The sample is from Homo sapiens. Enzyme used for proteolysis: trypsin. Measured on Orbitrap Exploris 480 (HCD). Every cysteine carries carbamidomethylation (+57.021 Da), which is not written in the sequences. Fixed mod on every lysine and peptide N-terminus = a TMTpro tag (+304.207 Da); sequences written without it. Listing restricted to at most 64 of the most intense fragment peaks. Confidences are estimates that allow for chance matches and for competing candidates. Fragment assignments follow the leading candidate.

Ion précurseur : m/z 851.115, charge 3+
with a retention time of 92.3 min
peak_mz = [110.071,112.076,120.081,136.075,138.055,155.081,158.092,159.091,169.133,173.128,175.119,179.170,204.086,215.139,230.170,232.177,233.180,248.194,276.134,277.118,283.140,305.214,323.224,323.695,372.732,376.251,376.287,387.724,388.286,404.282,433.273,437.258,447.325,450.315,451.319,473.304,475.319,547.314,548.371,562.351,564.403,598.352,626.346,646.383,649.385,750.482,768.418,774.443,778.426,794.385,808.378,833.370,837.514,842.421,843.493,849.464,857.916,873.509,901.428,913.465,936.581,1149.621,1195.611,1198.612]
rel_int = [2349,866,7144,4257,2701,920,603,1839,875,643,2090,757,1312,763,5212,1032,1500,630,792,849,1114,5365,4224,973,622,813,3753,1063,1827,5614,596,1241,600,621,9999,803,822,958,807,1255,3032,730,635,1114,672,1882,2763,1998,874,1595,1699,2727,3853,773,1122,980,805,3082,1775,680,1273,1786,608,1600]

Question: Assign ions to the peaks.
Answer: 451.319 is y1 +K; 598.352 is y2 +M[Oxidation]; 842.421 is y4 +ED; 913.465 is y5 +A; 433.273 is b1 +Q; 547.314 is b2 +N; 646.383 is b3 +V; 774.443 is b4 +Q; 873.509 is b5 +V; 1149.621 is b7 +FE; 649.385 is y3-64; 778.426 is y4-64; 849.464 is y5-64; 120.081 is immonium F; 305.214 is intact tag

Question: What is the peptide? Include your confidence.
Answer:
1. QNVQVFEFQLTAEDM[Oxidation]K - 99%